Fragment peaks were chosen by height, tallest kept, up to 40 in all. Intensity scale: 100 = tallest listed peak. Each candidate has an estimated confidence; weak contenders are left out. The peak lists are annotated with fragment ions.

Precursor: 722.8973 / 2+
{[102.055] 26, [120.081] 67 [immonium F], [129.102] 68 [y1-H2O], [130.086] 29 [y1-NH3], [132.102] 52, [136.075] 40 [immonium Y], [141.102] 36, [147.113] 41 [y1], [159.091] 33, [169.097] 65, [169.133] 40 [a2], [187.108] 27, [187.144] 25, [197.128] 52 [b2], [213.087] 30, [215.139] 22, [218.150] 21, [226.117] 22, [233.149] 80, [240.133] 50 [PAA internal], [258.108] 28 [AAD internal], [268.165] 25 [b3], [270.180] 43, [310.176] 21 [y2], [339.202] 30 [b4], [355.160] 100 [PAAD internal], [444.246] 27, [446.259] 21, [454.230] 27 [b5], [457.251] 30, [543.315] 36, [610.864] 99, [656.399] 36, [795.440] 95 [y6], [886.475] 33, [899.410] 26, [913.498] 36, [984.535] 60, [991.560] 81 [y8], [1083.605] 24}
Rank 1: VPAADPVPQLFYK (near certain, 99%)
Error: +2.7 ppm; Intensity explained: 47%; Source protein: Small ribosomal subunit protein mS23 (mrps23, E9QDB6); Residues: 56-68; Protein's organism: Danio rerio; Measured neutral mass: 1443.780 Da; Stretches of unproven order: V1-P2, P6-V7, P8-F11

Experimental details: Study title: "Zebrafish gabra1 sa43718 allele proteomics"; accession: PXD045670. Origin (species): Danio rerio. Conditions of this sample: material: whole brain homogenate. Peptides were generated by digestion with trypsin. For these measurements the instrument was Q Exactive.